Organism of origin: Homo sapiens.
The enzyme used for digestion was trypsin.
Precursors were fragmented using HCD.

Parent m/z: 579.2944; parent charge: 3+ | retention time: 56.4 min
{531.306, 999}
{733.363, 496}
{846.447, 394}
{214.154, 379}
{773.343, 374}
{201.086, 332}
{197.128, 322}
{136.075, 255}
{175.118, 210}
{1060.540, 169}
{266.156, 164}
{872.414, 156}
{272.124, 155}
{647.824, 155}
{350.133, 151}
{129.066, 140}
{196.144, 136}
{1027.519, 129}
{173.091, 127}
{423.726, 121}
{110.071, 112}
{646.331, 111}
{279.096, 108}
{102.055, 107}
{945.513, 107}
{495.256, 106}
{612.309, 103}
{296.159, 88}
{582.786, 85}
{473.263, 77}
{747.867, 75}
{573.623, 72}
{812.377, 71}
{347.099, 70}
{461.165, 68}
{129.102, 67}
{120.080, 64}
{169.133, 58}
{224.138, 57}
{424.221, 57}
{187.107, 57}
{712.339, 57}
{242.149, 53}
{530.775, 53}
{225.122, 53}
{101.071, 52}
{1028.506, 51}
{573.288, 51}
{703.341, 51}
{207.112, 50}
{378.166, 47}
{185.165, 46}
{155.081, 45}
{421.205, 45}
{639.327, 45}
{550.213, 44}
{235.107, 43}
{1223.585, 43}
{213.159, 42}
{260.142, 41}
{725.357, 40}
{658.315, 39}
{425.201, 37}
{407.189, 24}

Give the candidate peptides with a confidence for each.
QIAEAYDVLSDPMKR - 99%

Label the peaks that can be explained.
a1	101.071
Imm-E	102.055
Imm-Y	136.075
int(AE-CO)	173.091
y1	175.118
int(VL-CO)	185.165
int(AE)	201.086
int(AY-CO)	207.112
int(VL)	213.159
a2	214.154
b2-H2O	224.138
b2-NH3	225.122
int(AY)	235.107
b2	242.149
int(MK)	260.142
y4²⁺	266.156
int(AEA)	272.124
int(YD)	279.096
b3-NH3	296.159
int(AYD)	350.133
int(YDV)	378.166
y7²⁺	423.726
b4-H2O	424.221
b4-NH3	425.201
y8²⁺	473.263
b5-H2O	495.256
y9²⁺	530.775
y4	531.306
parent-H2O³⁺	573.288
parent-NH3³⁺	573.623
y10²⁺	612.309
y5	646.331
y11²⁺	647.824
b6-H2O	658.315
y12-H2O²⁺	703.341
y12²⁺	712.339
y6	733.363
y13²⁺	747.867
b7-H2O	773.343
y7	846.447
b8-H2O	872.414
y8	945.513
y9	1060.540

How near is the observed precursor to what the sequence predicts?
The expected m/z is 579.2943, making the error +0.2 ppm.